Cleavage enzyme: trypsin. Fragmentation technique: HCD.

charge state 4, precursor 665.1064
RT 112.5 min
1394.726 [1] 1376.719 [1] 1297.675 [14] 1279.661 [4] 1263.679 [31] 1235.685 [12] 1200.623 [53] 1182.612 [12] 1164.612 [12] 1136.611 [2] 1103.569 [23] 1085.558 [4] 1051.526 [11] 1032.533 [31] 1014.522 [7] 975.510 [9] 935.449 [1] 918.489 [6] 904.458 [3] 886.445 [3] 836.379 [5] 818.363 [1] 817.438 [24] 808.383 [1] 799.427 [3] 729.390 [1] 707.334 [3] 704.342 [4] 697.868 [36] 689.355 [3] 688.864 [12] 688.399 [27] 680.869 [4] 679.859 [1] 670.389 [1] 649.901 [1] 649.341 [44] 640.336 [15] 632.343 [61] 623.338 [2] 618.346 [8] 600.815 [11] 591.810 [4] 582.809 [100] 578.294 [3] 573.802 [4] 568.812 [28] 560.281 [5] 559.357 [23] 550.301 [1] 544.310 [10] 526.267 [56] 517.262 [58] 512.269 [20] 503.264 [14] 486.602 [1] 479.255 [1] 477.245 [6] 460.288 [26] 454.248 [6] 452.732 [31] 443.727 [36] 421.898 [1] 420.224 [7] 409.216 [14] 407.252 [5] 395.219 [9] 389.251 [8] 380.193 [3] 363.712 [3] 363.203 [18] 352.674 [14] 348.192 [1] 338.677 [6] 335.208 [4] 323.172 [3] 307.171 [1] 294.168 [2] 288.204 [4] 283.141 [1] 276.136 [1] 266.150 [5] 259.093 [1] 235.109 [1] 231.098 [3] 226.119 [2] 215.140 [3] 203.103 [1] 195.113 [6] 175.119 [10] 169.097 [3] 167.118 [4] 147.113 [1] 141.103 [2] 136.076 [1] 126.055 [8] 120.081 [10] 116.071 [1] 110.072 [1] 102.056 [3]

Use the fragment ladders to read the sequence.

Charge 4+ and m/z 665.1064 put the neutral mass of the precursor at 2656.396 Da.

y-ion series, C-terminus onward, starting at 19.018 (water plus a proton):
y1 175.119: +156.101 = R
y2 288.204: +113.085 = L/I
y3 389.251: +101.047 = T
y4 460.288: +71.037 = A
y5 559.357: +99.069 = V
y6 688.399: +129.042 = E
y8 918.489: +230.090 = a gap, perhaps E + T, or M + V
y9 975.510: +57.021 = G
y10 1032.533: +57.023 = G
y11 1103.569: +71.036 = A
y12 1200.623: +97.054 = P
y13 1297.675: +97.052 = P
y14 1394.726: +97.051 = P
Delta (MH+ - last y): 1262.68 = a gap (residues unknown)

Starting from a proton (1.007), the b series reads from the N-terminus:
b2 294.168: +293.161 = a gap, perhaps H + R
b3 407.252: +113.084 = L/I
b4 544.310: +137.058 = H
b5 704.342: +160.032 = C(+57.02)
b7 904.458: +200.116 = a gap, perhaps L/I + S, or T + V
b8 1051.526: +147.068 = F
b9 1164.612: +113.086 = L/I
b10 1263.679: +99.067 = V

That gives [293.161]LHC[+57.0215][200.116]FLVPPPAGG[230.090]EVATLR; these steps do not settle the rest. I and L are not distinguished.

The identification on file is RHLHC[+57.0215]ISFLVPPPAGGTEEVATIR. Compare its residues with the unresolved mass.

The gap of 293.161 is RH, calculated 293.160.
The gap of 200.116 is IS, calculated 200.116.
The gap of 230.090 is TE, calculated 230.090.
Calculated mass 2656.391 Da; observed 2656.396 Da.

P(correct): 0.99
Fragment ions:
102.056: imm E
110.072: imm H
120.081: imm F
141.103: internal PA-CO
167.118: internal PP-CO
169.097: internal PA
175.119: y1
195.113: internal PP
203.103: internal TE-CO
215.140: internal TI
226.119: internal PAG
231.098: internal TE
235.109: internal SF
259.093: internal EE
266.150: internal PPA
283.141: internal PAGG
288.204: y2
294.168: b2
323.172: internal PPAG
348.192: internal ISF
352.674: b5²⁺
363.203: internal PPPA
380.193: internal PPAGG
389.251: y3
407.252: b3
409.216: b6²⁺
420.224: internal PPPAG
421.898: b10³⁺
443.727: b7-H2O²⁺
452.732: b7²⁺
454.248: b11³⁺
460.288: y4
477.245: internal PPPAGG
479.255: y9-H2O²⁺
486.602: b12³⁺
517.262: b8-H2O²⁺
526.267: b8²⁺
544.310: b4
559.357: y5
573.802: b9-H2O²⁺
582.809: b9²⁺
591.810: y12-H2O²⁺
600.815: y12²⁺
623.338: b10-H2O²⁺
632.343: b10²⁺
640.336: y13-H2O²⁺
649.341: y13²⁺
670.389: y6-H2O
680.869: b11²⁺
688.399: y6
688.864: y14-H2O²⁺
689.355: y14-NH3²⁺
697.868: y14²⁺
704.342: b5
729.390: b12²⁺
886.445: b7-H2O
904.458: b7
918.489: y8
975.510: y9
1014.522: y10-H2O
1032.533: y10
1051.526: b8
1085.558: y11-H2O
1103.569: y11
1136.611: a9
1164.612: b9
1200.623: y12
1235.685: a10
1263.679: b10
1279.661: y13-H2O
1297.675: y13
1376.719: y14-H2O
1394.726: y14